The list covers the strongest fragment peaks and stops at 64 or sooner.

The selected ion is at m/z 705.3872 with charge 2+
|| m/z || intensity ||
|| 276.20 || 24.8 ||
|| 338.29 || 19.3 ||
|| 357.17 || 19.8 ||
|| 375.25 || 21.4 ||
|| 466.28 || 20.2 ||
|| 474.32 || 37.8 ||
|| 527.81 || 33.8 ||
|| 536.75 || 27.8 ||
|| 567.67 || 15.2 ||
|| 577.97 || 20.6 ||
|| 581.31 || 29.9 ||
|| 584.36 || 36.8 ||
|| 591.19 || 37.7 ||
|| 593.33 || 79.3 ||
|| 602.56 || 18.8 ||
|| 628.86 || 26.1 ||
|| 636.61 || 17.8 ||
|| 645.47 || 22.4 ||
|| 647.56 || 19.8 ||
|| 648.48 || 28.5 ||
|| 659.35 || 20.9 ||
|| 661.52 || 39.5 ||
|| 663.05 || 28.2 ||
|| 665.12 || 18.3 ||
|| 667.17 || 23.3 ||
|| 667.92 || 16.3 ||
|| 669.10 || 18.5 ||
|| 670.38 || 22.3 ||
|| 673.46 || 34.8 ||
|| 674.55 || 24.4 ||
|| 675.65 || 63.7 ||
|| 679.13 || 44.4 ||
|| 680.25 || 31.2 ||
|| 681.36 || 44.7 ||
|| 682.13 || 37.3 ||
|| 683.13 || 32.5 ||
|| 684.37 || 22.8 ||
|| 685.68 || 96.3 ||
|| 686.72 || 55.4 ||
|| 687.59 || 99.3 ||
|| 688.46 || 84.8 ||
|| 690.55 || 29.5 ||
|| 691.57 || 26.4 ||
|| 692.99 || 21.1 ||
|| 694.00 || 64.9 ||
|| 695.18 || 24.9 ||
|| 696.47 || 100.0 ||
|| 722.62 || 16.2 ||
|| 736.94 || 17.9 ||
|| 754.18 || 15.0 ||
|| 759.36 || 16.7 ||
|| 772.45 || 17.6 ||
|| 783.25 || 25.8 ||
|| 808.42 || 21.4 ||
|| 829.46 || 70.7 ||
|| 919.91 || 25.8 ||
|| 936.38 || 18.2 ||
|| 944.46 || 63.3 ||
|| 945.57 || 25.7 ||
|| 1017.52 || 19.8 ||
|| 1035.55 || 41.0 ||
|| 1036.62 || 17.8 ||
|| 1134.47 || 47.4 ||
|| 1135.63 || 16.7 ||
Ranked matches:
1. (-17.03)-QILQDGGLQVVEK - 0.99
Modified residues: cyclisation to pyroglutamate on the N-terminus; Chemical formula: C62H104N16O21; Theoretical neutral mass: 1408.7562 Da; Explained intensity: 34%; Observed mass: 1408.760 Da
Peak annotations:
y(2): 276.20
b(3): 338.29
y(3)-H2O: 357.17
y(3): 375.25
b(4): 466.28
y(4): 474.32
y(10)(2+): 536.75
b(5): 581.31
y(11)(2+): 593.33
prec-H2O(2+): 696.47
y(7): 772.45
b(8): 808.42
y(8): 829.46
b(9): 936.38
y(9): 944.46
y(9) iso1: 945.57
b(10)-H2O: 1017.52
b(10): 1035.55
b(10) iso1: 1036.62
b(11): 1134.47
b(11) iso1: 1135.63

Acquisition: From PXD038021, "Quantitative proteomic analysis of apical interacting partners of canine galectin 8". Sample from Canis lupus familiaris. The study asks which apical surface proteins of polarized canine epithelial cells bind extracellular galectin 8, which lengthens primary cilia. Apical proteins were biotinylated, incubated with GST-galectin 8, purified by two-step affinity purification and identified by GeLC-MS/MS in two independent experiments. Digestion protease: trypsin. The instrument in this experiment was LTQ Orbitrap Elite; ions were fragmented by CID. Low-resolution MS/MS; allow 0.5 m/z on fragment masses.